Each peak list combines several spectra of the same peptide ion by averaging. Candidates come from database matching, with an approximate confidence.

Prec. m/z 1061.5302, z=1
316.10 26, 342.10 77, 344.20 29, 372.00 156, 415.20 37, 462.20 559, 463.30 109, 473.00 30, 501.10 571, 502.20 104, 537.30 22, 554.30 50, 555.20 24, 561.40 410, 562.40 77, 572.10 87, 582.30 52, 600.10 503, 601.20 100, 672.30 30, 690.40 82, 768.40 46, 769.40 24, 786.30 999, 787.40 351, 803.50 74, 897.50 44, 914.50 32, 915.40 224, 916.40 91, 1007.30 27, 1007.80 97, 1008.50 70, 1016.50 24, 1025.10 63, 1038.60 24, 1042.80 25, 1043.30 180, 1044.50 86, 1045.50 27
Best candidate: Q[Gln->pyro-Glu]FLEVWEK - 99%
Formula: C52H72N10O14 | Monoisotopic mass: 1060.5229 Da | Bond coverage: 5 of 7 | Taxon: Rattus norvegicus | Residues the ladder does not order: Q1-L3
Labelled peaks:
a3 344.20
b3 372.00
y3 462.20
y3 iso1 463.30
b4 501.10
b4 iso1 502.20
y4 561.40
y4 iso1 562.40
a5 572.10
b5-H2O 582.30
b5 600.10
b5 iso1 601.20
y5 690.40
b6-H2O 768.40
b6-H2O iso1 769.40
b6 786.30
b6 iso1 787.40
b7 915.40
b7 iso1 916.40
precursor-H2O 1043.30

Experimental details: Sample origin: Rattus norvegicus. Dissociation method: CID. The fragment scans are low resolution (about ±0.5 m/z).